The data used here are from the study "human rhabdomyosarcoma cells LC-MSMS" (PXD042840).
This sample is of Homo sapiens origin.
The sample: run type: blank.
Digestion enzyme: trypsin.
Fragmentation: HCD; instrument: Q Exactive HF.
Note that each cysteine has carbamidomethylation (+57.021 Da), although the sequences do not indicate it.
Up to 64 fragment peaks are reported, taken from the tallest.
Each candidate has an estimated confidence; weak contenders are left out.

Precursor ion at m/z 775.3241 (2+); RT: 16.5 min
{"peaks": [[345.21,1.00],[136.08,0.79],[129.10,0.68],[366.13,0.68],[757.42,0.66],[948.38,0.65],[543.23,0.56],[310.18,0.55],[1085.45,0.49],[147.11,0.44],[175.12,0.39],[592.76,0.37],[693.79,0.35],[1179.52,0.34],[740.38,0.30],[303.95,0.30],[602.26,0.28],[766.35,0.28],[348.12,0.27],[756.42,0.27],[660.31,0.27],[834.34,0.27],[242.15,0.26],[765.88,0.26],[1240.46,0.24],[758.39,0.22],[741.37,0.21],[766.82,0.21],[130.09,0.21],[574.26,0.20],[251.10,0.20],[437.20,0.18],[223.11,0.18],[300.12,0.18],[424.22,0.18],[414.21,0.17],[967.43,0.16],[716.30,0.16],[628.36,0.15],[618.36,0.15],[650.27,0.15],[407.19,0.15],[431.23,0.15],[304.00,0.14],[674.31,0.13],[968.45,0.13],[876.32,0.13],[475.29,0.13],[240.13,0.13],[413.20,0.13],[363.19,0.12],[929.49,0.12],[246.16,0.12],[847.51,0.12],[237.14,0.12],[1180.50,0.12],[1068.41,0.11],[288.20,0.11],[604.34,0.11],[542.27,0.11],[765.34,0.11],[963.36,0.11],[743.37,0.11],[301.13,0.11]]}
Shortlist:
#1 YSDVHNCSYNYK (99%)
Modifications: only the fixed ones | Chemical formula: C67H92N18O23S | Calculated mass: 1548.6303 Da | Precursor mass error: +2.1 ppm | Share of listed intensity explained: 53% | Residues the ladder does not order: none
Annotated peaks:
imm Y: 136.08
y1-H2O: 129.10
b3: 366.13
y7: 948.38
y8++: 543.23
y2: 310.18
y8: 1085.45
y1: 147.11
y9++: 592.76
y11++: 693.79
b5: 602.26
b3-H2O: 348.12
y6: 834.34
b10: 1240.46
prec-NH3++: 766.82
y1-NH3: 130.09
a5: 574.26
b2: 251.10
a2: 223.11
y3: 424.22
b6: 716.30
y10++: 650.27
y3-NH3: 407.19
y5: 674.31
b7: 876.32
int. VH: 237.14
y8-NH3: 1068.41
b8: 963.36